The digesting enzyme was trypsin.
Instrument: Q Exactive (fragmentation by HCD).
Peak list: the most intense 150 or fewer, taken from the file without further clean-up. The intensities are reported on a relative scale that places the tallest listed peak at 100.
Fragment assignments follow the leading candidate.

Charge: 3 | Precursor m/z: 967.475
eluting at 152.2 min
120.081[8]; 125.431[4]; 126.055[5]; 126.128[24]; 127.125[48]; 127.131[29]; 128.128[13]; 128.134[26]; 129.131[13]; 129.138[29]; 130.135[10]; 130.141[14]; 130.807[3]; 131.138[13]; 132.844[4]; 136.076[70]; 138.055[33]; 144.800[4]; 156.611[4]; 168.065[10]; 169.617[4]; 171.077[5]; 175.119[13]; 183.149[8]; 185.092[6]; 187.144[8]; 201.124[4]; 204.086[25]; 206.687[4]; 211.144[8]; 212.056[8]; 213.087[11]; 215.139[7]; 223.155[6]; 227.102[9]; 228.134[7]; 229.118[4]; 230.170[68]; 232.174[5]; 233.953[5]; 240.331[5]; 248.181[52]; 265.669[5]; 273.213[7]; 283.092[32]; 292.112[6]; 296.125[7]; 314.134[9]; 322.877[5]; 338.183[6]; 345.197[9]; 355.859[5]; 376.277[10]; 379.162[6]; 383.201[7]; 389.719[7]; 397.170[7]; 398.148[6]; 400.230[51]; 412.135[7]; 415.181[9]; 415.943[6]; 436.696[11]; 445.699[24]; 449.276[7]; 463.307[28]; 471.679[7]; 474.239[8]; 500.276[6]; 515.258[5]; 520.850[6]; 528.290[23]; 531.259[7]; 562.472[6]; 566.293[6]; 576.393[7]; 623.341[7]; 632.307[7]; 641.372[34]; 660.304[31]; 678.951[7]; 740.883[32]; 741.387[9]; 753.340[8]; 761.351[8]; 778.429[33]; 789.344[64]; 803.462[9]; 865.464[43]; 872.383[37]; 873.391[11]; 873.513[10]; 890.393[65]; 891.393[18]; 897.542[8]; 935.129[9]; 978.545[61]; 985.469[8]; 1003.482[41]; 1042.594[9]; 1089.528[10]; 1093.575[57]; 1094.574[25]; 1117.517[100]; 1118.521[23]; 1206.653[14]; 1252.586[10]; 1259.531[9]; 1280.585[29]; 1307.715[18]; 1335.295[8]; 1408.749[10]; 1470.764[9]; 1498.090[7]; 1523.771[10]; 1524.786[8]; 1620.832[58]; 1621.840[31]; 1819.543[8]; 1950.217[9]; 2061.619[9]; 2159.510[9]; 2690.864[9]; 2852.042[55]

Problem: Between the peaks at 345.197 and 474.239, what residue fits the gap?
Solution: The residue matching the gap of 129.042 is glutamate (E), residue mass 129.043.

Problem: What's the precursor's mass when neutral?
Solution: The expression (m/z − 1.00728) × 3 evaluates to 2899.403 Da.

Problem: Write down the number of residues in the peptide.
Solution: 23 amino acid residues.

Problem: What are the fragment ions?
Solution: 175.119: y1; 400.230: y3; 528.290: y4; 641.372: y5; 778.429: y6; 389.719: y6^2; 865.464: y7; 978.545: y8; 1093.575: y9; 1206.653: y10; 1307.715: y11; 1408.749: y12; 1523.771: y13; 1620.832: y14; 345.197: b1; 474.239: b2; 531.259: b3; 660.304: b4; 789.344: b5; 890.393: b6; 1003.482: b7; 1117.517: b8; 1280.585: b9; 383.201: y3-NH3; 872.383: b6-H2O; 985.469: b7-H2O; 632.307: a4; 761.351: a5; 1089.528: a8; 1252.586: a9; 185.092: int PD-CO; 187.144: int TL-CO; 201.124: int LS; 213.087: int PD; 215.139: int TL; 228.134: int LN; 229.118: int ID; 296.125: int PDT-H2O; 314.134: int PDT; 338.183: int LSH; 415.181: int PDTT; 136.076: Y immonium; 230.170: cleaved tag; 126.128: reporter ion; 127.125: reporter ion; 127.131: reporter ion; 128.128: reporter ion; 128.134: reporter ion; 129.131: reporter ion; 129.138: reporter ion; 130.135: reporter ion; 130.141: reporter ion; 131.138: reporter ion; 873.391: b6-H2O iso1; 891.393: b6 iso1; 1094.574: y9 iso1; 1118.521: b8 iso1; 1524.786: y13 iso1; 1621.840: y14 iso1

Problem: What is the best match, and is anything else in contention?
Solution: (+229.16)-DEGEETLNYPDTTIDLSHLQPQR (confident)

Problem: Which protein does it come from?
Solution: Ribosome quality control complex subunit NEMF (NEMF, O60524), residues 769 to 791.